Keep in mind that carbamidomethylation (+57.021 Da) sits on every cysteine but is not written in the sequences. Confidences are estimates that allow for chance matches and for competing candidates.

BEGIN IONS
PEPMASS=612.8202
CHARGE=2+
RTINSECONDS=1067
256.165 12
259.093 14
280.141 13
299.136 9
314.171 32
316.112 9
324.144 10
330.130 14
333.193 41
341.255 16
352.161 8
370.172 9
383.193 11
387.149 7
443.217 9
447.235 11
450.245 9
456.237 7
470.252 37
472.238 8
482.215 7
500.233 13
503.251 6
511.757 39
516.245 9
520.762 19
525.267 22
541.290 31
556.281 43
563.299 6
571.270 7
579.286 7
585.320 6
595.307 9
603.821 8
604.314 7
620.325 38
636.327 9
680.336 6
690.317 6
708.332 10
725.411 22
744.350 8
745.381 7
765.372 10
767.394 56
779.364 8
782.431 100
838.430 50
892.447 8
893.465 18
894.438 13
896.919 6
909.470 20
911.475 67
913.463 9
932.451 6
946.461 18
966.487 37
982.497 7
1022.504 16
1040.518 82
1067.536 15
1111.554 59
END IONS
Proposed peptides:
  IAEEGIAAHWK 0.99
Modifications: none; Formula: C56H85N15O16; Share of listed intensity explained: 62%; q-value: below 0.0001
Peak labels: internal IAA at 256.165 | internal EE at 259.093 | internal AAH at 280.141 | b3 at 314.171 | internal EEG at 316.112 | internal HW at 324.144 | internal AEE at 330.130 | y2 at 333.193 | internal AEEG at 387.149 | b4 at 443.217 | y8-H2O++ at 447.235 | y8++ at 456.237 | y3 at 470.252 | a5 at 472.238 | b5 at 500.233 | y9-H2O++ at 511.757 | y9++ at 520.762 | y4 at 541.290 | y10++ at 556.281 | b6-H2O at 595.307 | prec-H2O++ at 603.821 | prec-NH3++ at 604.314 | y6 at 725.411 | y7 at 782.431 | b9 at 892.447 | y8-H2O at 893.465 | y8 at 911.475 | y9-H2O at 1022.504 | y9 at 1040.518 | y10 at 1111.554

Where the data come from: Biological source: Myxococcus xanthus DK 1622. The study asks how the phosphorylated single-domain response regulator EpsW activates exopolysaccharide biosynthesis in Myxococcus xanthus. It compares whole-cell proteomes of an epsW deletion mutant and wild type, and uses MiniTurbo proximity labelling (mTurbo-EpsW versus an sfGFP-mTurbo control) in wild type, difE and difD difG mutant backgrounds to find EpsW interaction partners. Sample details: strain: DK1622 background; material: cells. Proteolysis was carried out with trypsin. Instrument and fragmentation method: Orbitrap Exploris 480, HCD.